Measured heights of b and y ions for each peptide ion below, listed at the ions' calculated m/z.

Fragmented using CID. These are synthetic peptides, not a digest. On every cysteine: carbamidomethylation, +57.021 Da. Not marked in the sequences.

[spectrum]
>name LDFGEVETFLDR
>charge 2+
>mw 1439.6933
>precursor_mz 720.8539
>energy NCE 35
m/z,Rel. Int.,annotation
229.118,30,b2
290.146,200,y2
376.187,40,b3
403.230,280,y3
433.208,80,b4
533.264,10,y9^2
550.298,270,y4
562.251,300,b5
606.798,1000,y10^2
651.346,530,y5
661.319,310,b6
664.312,100,y11^2
780.389,790,y6
790.362,230,b7
879.457,770,y7
891.409,120,b8
1008.500,140,y8
1038.478,160,b9
1065.521,310,y9
1151.562,170,b10
1212.589,130,y10
1266.589,50,b11
1327.616,20,y11

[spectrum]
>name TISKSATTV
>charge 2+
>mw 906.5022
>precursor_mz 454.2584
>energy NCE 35
m/z,Rel. Int.,annotation
215.139,350,b2
219.134,125,y2
320.182,50,y3
345.195,50,b7^2
395.719,175,b8^2
430.266,50,b4
588.335,75,b6
606.346,50,y6
689.383,175,b7
693.378,1000,y7
790.430,250,b8

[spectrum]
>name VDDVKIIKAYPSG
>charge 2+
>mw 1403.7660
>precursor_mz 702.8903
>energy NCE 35
m/z,Rel. Int.,annotation
215.103,70,b2
260.124,530,y3
311.663,30,y6^2
330.130,520,b3
392.234,20,b7^2
423.187,190,y4
424.747,20,y8^2
429.198,270,b4
456.282,50,b8^2
488.795,160,y9^2
491.800,20,b9^2
494.225,40,y5
538.329,580,y10^2
557.293,90,b5
573.332,60,b10^2
595.843,440,y11^2
622.320,440,y6
653.356,150,y12^2
665.374,550,b12^2
670.377,510,b6
735.404,550,y7
783.461,250,b7
848.488,790,y8
911.556,110,b8
976.583,750,y9
982.593,220,b9
1075.651,110,y10
1145.656,1000,b10
1190.678,50,y11

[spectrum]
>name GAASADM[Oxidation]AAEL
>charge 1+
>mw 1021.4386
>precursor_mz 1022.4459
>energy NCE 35
m/z,Rel. Int.,annotation
473.199,10,b6
550.254,40,y5
620.234,80,b7
665.281,30,y6
691.272,190,b8
736.318,20,y7
762.309,370,b9
823.350,80,y8
891.351,1000,b10
894.387,50,y9
965.424,30,y10

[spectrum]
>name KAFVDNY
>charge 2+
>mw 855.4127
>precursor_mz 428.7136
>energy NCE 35
m/z,Rel. Int.,annotation
182.081,400,y1
200.139,60,b2
296.124,150,y2
338.177,50,b6^2
347.208,180,b3
411.151,1000,y3
446.276,520,b4
510.219,140,y4
561.303,210,b5
657.288,100,y5
675.346,730,b6
728.325,10,y6

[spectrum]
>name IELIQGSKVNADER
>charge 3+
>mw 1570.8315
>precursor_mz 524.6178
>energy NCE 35
m/z,Rel. Int.,annotation
243.134,180,b2
304.162,80,y2
356.218,90,b3
416.220,10,y7^2
419.188,10,y3
459.736,20,y8^2
469.302,70,b4
484.792,40,b9^2
488.246,130,y9^2
490.226,20,y4
552.276,180,y10^2
577.332,10,b11^2
597.361,40,b5
604.269,50,y5
608.818,160,y11^2
634.846,80,b12^2
665.360,1000,y12^2
703.337,20,y6
729.881,170,y13^2
869.509,20,b8

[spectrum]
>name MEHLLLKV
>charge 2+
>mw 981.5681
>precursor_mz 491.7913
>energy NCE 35
m/z,Rel. Int.,annotation
246.181,190,y2
261.090,210,b2
312.662,50,b5^2
359.265,110,y3
361.750,740,y6^2
398.149,190,b3
426.271,40,y7^2
433.252,510,b7^2
472.349,180,y4
511.233,140,b4
585.433,180,y5
624.317,320,b5
722.492,370,y6
737.401,1000,b6
851.535,70,y7
865.496,70,b7

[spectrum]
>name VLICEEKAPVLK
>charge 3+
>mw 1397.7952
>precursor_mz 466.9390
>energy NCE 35
m/z,Rel. Int.,annotation
213.160,70,b2
392.750,10,y7^2
537.287,70,y9^2
593.829,1000,y10^2
650.371,190,y11^2